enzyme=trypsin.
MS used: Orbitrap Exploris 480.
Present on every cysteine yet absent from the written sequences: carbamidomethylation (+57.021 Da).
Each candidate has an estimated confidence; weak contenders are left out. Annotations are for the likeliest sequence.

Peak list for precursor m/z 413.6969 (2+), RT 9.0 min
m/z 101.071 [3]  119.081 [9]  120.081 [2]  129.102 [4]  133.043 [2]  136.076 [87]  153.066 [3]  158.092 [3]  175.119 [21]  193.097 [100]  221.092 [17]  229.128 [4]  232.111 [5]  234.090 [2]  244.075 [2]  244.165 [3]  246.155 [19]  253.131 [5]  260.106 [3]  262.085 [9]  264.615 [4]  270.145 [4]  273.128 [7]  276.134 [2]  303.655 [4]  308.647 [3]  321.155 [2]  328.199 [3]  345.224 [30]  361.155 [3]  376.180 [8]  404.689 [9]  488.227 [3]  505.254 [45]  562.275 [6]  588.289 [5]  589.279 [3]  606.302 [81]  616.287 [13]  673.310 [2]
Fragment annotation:
a2: 193.097
imm(Y): 136.076
y5: 606.302
y4: 505.254
y3: 345.224
y1: 175.119
y2: 246.155
b2: 221.092
precursor-H2O²⁺: 404.689
int(TC): 262.085
y6-H2O²⁺: 376.180
y4²⁺: 253.131
int(CV-CO): 232.111
y5-H2O: 588.289
y2-NH3: 229.128
y5²⁺: 303.655
y5-NH3: 589.279
y4-NH3: 488.227
y3-NH3: 328.199
y1-NH3: 158.092
int(TCV): 361.155
int(CV): 260.106
int(TC-CO): 234.090
imm(C(cam)): 133.043
int(TC-H2O): 244.075
Putative IDs:
#1 GYTCVAR: 0.98
Modified residues: only the fixed ones
Precursor error: -1.3 ppm
Explained intensity: 88%
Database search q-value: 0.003
Observed mass: 825.379 Da